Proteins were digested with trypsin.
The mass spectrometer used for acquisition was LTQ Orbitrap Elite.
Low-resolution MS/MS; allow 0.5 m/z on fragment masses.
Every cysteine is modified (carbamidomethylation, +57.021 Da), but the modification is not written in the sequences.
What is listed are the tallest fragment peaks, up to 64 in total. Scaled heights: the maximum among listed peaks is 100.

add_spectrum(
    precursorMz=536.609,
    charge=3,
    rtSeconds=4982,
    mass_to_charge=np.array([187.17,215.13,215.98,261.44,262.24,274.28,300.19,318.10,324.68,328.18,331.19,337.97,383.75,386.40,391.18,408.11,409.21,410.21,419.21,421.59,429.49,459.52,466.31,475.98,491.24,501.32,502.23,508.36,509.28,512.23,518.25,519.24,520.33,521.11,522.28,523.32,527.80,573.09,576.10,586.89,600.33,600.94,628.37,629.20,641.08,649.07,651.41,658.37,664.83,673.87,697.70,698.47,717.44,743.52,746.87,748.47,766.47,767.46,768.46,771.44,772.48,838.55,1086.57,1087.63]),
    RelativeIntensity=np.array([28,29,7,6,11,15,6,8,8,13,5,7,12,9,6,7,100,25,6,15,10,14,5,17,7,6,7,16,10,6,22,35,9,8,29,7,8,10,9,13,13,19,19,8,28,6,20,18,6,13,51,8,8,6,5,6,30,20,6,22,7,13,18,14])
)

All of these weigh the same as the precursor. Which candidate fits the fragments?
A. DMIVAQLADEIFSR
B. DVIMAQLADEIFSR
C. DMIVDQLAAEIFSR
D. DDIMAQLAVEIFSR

B (DVIMAQLADEIFSR). Counting the matched b and y ions gives 14 for A, 18 for B, 9 for C and 8 for D.

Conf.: 0.99
Marked peaks: a2 = 187.17, b2 = 215.13, y2 = 262.24, a3 = 300.19, b3 = 328.18, y6++ = 383.75, b7++ = 386.40, y3-H2O = 391.18, y3 = 409.21, y3 isotope = 410.21, y7++ = 419.21, y8++ = 475.98, b5-H2O = 512.23, y4 = 522.28, y4 isotope = 523.32, b11++ = 600.33, y11++ = 641.08, y5 = 651.41, b6 = 658.37, b12-H2O++ = 664.83, b12++ = 673.87, y12++ = 697.70, b13++ = 717.44, y13++ = 746.87, y6-H2O = 748.47, y6 = 766.47, b7 = 771.44, b7 isotope = 772.48, b10 = 1086.57, b10 isotope = 1087.63